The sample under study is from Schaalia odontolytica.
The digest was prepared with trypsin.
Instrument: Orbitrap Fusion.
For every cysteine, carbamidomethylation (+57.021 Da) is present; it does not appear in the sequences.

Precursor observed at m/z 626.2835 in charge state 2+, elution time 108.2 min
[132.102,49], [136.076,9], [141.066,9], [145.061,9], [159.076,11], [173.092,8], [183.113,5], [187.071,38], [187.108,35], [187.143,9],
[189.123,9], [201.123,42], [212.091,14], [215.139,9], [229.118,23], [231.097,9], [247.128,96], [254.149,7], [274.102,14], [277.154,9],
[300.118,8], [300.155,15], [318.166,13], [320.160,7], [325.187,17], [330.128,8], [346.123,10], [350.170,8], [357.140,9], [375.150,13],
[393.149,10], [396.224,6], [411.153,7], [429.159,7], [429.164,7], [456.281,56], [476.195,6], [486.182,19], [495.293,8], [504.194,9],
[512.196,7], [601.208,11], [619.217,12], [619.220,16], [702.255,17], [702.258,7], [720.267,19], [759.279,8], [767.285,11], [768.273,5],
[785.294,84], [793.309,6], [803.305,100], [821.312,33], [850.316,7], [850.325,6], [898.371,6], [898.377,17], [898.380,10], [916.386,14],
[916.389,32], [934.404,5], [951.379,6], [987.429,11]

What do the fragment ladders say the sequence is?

Precursor m/z 626.2835, charge 2+, neutral mass 1250.552 Da.

y series | from C-terminus | start H2O + H+ (19.018):
y1 132.102: +113.084 = L/I
y2 247.128: +115.026 = D
y3 318.166: +71.038 = A
From: last y ion; to: whole peptide (MH+); difference: 933.39 = an unresolved gap

For the b series, read from the N-terminus and start from a proton (1.007):
b2 145.061: +144.054 = perhaps G + S (order unknown)
b3 274.102: +129.041 = E
b4 375.150: +101.048 = T
b5 504.194: +129.044 = E
b6 619.220: +115.026 = D
b7 720.267: +101.047 = T
b8 821.312: +101.045 = T
b9 934.404: +113.092 = L/I
Step from the last b ion to MH+ less water: 299.15 = perhaps L/I + W (order unknown)

Putting the steps together: <144.054>ETEDTTLADL. This is not a full sequence. Leu and Ile weigh the same, so both are written L.

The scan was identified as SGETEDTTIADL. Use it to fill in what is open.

Gap 144.054 -> SG (144.053)
The peptide's calculated mass is 1250.551 Da.

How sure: almost certain
Identified fragments: 803.31 b8-H2O, 247.13 y2, 132.10 y1, 187.07 internal GE, 821.31 b8, 916.39 b9-H2O, 229.12 y2-H2O, 486.18 b5-H2O, 720.27 b7, 619.22 b6, 300.16 y3-H2O, 274.10 b3, 318.17 y3, 375.15 b4, 987.43 b10-H2O, 601.21 b6-H2O, 159.08 internal GE-CO, 346.12 internal TED, 357.14 b4-H2O, 145.06 b2, 187.14 internal TI-CO, 215.14 internal TI, 504.19 b5, 231.10 internal ET, 702.26 b7-H2O, 476.20 a5, 934.40 b9